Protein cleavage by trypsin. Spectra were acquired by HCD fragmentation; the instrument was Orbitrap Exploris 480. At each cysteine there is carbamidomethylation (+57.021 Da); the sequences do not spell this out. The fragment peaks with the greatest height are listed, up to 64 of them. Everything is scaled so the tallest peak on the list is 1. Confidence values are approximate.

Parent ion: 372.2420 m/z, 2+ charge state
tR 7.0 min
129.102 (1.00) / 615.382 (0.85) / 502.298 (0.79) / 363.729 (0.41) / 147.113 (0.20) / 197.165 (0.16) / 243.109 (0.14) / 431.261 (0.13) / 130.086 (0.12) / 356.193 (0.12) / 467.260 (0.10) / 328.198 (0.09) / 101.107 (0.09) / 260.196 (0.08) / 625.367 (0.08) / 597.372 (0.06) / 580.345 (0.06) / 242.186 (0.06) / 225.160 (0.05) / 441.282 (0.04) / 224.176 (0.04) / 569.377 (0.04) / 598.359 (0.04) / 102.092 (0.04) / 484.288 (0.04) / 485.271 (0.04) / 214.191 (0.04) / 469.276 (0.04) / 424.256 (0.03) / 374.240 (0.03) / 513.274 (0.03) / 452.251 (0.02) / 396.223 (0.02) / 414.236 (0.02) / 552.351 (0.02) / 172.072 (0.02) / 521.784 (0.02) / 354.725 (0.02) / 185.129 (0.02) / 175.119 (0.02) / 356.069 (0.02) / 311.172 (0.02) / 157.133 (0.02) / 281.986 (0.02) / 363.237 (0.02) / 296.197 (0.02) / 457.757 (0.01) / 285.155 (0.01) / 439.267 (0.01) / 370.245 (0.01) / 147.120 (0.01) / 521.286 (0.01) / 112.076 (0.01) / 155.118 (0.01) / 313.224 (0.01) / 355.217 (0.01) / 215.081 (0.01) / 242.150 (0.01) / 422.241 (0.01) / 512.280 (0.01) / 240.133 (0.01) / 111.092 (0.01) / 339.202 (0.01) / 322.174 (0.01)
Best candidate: KLAGNLK
Certainty: 99%
Modified residues: none
Chemical formula: C33H62N10O9
Theoretical neutral mass: 742.4701 Da
Mass error: -0.9 ppm
Share of listed intensity explained: 84%
Cleavages seen: 6 of 6
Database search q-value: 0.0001
Residues the ladder does not order: none
Matched peaks: 101.107 = a1+; 129.102 = y1-H2O+; 130.086 = y1-NH3+; 147.113 = y1+; 157.133 = internal LA-CO; 172.072 = internal GN; 185.129 = internal LA; 214.191 = a2+; 224.176 = b2-H2O+; 225.160 = b2-NH3+; 242.150 = internal LAG; 242.186 = b2+; 243.109 = internal AGN; 260.196 = y2+; 285.155 = internal GNL; 296.197 = b3-NH3+; 313.224 = b3+; 356.193 = internal LAGN; 363.237 = prec-H2O++; 363.729 = prec-NH3++; 370.245 = b4+; 374.240 = y3+; 414.236 = y4-NH3+; 431.261 = y4+; 467.260 = b5-NH3+; 484.288 = b5+; 485.271 = y5-NH3+; 502.298 = y5+; 569.377 = a6+; 580.345 = b6-NH3+; 597.372 = b6+; 598.359 = y6-NH3+; 615.382 = y6+